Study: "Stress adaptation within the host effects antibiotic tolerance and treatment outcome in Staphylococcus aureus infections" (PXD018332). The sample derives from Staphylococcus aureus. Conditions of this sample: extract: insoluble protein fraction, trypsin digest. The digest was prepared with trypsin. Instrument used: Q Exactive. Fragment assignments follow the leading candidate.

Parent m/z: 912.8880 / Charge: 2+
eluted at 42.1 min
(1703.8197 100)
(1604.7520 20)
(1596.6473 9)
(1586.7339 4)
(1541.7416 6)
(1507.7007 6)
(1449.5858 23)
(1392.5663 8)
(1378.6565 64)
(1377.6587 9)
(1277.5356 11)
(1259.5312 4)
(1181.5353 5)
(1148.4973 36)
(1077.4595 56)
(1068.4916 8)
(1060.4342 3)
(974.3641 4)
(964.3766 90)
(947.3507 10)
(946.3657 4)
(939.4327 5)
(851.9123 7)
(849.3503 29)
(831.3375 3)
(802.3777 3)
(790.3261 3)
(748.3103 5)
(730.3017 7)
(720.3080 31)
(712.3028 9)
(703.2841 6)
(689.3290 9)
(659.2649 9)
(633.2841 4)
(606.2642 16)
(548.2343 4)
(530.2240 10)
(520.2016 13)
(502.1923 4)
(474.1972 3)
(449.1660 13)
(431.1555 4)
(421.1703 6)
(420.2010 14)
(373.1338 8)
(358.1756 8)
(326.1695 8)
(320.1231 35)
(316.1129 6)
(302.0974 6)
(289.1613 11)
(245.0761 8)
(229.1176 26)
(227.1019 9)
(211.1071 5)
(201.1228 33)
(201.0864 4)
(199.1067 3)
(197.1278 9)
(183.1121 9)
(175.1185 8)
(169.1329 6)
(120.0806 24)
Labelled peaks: 175.1185 y1, 289.1613 y2, 420.2010 y3, 606.2642 y5, 720.3080 y6, 849.3503 y7, 964.3766 y8, 1077.4595 y9, 1148.4973 y10, 1277.5356 y11, 1392.5663 y12, 1449.5858 y13, 1596.6473 y14, 229.1176 b2, 548.2343 b5, 748.3103 b7, 703.2841 y6-NH3, 831.3375 y7-H2O, 946.3657 y8-H2O, 947.3507 y8-NH3, 1060.4342 y9-NH3, 211.1071 b2-H2O, 358.1756 b3-H2O, 530.2240 b5-H2O, 659.2649 b6-H2O, 730.3017 b7-H2O, 201.1228 a2, 201.0864 int EA, 245.0761 int DE, 302.0974 int GDE, 316.1129 int DEA, 320.1231 int FGD, 373.1338 int GDEA, 449.1660 int FGDE, 120.0806 imm(F)
Possible identities:
* EVFGDEAIDENGEMNR [confident, 99%]
Chemical formula: C74H113N21O31S; Monoisotopic mass: 1823.7632 Da; Matched intensity: 63%; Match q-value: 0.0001; Protein's organism: Staphylococcus aureus